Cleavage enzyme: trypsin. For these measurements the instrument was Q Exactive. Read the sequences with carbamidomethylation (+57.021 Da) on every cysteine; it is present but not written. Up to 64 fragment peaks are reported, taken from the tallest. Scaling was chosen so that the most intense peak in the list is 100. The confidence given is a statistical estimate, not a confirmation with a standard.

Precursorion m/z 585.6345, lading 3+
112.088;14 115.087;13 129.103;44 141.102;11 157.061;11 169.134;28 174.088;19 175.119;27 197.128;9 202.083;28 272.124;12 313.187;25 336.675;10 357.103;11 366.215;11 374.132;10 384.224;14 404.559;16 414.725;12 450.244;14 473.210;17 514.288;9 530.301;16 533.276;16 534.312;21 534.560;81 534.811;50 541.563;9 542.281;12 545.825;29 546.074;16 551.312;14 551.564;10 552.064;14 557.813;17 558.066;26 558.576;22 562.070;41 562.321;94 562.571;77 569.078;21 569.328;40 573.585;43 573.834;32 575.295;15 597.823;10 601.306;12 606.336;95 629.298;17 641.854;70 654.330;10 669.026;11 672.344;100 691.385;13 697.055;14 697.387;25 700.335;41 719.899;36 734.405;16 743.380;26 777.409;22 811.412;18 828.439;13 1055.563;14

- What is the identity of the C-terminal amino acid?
  Arginine [R].

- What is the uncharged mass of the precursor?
  1753.882 Da, which is the difference m/z − 1.00728 multiplied by 3.

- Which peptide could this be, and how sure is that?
  NSDGVAPSKAPAQGSGRR (secure)

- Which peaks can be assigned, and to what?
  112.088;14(imm. R-NH3) 115.087;13(?) 129.103;44(?) 141.102;11(?) 157.061;11(?) 169.134;28(?) 174.088;19(a2) 175.119;27(y1) 197.128;9(?) 202.083;28(b2) 272.124;12(internal DGV) 313.187;25(internal PSK) 336.675;10(?) 357.103;11(b4-NH3) 366.215;11(?) 374.132;10(b4) 384.224;14(internal APSK) 404.559;16(?) 414.725;12(y8++) 450.244;14(y9++) 473.210;17(?) 514.288;9(y10++) 530.301;16(?) 533.276;16(?) 534.312;21(?) 534.560;81(?) 534.811;50(?) 541.563;9(?) 542.281;12(?) 545.825;29(?) 546.074;16(?) 551.312;14(?) 551.564;10(?) 552.064;14(?) 557.813;17(y11++) 558.066;26(?) 558.576;22(?) 562.070;41(?) 562.321;94(?) 562.571;77(?) 569.078;21(?) 569.328;40(?) 573.585;43(?) 573.834;32(?) 575.295;15(?) 597.823;10(y12-NH3++) 601.306;12(?) 606.336;95(y12++) 629.298;17(?) 641.854;70(y13++) 654.330;10(?) 669.026;11(?) 672.344;100(?) 691.385;13(y14++) 697.055;14(?) 697.387;25(?) 700.335;41(?) 719.899;36(y15++) 734.405;16(?) 743.380;26(?) 777.409;22(y16++) 811.412;18(y8-NH3) 828.439;13(y8) 1055.563;14(?)

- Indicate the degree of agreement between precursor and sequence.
  From the calculated m/z, 585.6346, an error of -0.2 ppm follows.

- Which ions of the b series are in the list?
  b2 and b4.

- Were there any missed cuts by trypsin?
  The chain stayed uncut after K9 and R17, which makes 2.